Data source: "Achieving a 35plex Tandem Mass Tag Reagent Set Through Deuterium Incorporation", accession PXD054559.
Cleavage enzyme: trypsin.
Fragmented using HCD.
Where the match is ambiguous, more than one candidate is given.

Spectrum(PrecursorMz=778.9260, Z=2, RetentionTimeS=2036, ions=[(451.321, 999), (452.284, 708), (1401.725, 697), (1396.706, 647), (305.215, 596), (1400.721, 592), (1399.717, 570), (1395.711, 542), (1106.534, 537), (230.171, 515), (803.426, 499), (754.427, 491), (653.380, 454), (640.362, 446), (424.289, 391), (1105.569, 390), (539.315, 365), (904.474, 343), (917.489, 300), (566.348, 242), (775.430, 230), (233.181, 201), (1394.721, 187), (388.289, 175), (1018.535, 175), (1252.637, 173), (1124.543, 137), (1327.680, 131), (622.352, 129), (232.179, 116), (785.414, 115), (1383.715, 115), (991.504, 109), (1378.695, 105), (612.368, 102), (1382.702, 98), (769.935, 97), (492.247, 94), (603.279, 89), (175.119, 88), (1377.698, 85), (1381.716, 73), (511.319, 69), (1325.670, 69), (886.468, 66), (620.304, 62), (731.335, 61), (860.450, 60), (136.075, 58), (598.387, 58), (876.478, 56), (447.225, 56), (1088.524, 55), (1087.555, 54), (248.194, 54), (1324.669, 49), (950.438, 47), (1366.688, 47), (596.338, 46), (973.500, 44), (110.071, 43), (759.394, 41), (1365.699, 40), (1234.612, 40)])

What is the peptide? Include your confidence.
- [+304.2071]-FSTYTSDK[+304.2071], 0.99

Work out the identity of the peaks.
imm Y = 136.075 | intact tag = 305.215 | a1 = 424.289 | y1 = 451.321 | b1 = 452.284 | a2 = 511.319 | b2 = 539.315 | y2 = 566.348 | a3 = 612.368 | b3-18 = 622.352 | b3 = 640.362 | y3 = 653.380 | y4 = 754.427 | a4 = 775.430 | b4-18 = 785.414 | b4 = 803.426 | a5 = 876.478 | b5-18 = 886.468 | b5 = 904.474 | y5 = 917.489 | b6-18 = 973.500 | b6 = 991.504 | y6 = 1018.535 | y7-18 = 1087.555 | b7-18 = 1088.524 | y7 = 1105.569 | b7 = 1106.534

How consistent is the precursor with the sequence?
We calculate m/z 778.9262, so the error is -0.3 ppm.

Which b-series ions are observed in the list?
b1, b2, b3, b4, b5, b6 and b7.

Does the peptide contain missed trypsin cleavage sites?
No missed cleavages.

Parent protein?
Zinc finger CCCH domain-containing protein 15 (ZC3H15, Q8WU90), residues 355 to 362.